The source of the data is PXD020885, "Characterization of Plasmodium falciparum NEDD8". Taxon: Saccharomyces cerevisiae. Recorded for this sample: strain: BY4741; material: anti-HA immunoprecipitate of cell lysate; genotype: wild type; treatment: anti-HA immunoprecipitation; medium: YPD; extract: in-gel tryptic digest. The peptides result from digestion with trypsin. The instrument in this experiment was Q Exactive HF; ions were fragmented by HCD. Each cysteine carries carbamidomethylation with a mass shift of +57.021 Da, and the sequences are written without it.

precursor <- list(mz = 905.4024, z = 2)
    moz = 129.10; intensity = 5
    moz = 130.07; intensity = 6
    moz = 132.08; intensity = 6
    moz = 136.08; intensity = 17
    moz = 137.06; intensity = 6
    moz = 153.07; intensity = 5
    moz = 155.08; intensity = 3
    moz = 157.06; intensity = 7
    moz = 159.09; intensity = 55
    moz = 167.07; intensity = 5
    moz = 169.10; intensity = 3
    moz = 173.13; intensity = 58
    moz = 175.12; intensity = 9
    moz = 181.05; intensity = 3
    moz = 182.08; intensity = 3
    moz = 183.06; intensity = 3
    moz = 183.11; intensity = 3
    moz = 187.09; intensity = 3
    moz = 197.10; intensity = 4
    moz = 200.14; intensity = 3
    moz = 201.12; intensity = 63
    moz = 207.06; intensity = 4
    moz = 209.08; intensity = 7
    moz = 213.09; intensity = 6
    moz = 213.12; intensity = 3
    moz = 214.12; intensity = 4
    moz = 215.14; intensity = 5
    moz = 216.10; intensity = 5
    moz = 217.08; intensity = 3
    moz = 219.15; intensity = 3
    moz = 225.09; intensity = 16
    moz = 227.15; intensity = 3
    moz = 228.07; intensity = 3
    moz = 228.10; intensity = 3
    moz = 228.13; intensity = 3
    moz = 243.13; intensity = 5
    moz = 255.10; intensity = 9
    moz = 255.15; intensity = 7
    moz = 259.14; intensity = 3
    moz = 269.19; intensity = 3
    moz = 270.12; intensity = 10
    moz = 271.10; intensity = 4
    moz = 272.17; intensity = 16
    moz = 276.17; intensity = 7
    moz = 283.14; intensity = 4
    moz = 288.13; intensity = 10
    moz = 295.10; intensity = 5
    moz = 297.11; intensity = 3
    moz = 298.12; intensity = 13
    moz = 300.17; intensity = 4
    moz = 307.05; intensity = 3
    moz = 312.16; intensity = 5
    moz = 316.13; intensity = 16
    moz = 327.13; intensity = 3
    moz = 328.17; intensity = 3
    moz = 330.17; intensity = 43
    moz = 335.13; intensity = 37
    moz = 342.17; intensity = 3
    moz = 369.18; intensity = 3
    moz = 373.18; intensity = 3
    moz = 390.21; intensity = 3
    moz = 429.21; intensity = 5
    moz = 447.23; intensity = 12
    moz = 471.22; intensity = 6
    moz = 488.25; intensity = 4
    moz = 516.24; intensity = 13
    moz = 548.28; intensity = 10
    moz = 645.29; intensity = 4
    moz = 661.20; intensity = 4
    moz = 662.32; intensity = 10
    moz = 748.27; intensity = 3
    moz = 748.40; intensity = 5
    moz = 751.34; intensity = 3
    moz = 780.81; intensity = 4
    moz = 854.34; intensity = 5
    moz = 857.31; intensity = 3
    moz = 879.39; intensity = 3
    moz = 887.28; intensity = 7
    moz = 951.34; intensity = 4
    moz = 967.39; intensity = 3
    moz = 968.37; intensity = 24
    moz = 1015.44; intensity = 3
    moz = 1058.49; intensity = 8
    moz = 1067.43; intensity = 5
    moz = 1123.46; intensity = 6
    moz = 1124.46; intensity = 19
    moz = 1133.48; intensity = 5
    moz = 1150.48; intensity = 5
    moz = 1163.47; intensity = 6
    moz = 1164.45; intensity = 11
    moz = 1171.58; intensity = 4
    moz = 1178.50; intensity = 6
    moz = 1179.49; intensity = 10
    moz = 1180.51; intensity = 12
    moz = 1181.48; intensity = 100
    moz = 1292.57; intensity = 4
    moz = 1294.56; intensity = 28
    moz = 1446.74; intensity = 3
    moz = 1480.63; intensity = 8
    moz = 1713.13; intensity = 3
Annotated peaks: none made
Putative peptide: no confident match
Observed mass: 1808.790 Da